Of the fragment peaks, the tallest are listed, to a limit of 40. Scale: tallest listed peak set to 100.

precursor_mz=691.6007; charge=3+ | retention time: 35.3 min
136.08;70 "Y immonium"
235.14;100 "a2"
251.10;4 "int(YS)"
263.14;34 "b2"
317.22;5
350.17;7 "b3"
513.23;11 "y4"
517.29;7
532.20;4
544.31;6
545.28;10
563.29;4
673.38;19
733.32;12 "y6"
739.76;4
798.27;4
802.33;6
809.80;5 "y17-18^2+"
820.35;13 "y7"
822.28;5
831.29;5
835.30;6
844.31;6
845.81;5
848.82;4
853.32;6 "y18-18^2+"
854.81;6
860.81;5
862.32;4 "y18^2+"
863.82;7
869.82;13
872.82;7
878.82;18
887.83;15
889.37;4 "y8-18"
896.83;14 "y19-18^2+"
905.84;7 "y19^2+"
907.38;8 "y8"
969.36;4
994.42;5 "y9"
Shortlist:
1. VYSSGAGGDSSSSSSGYHDEL and an aluminium ion in place of three protons (+23.958 Da), position not fixed by the fragments, 40%

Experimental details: The study's record names Yarrowia lipolytica and Rhodotorula toruloides. Conditions of this sample: strain: IFO0880; material: cells; method: label-free data-dependent acquisition, Orbitrap Fusion Lumos. The digestion used trypsin. MS/MS fragmentation: HCD.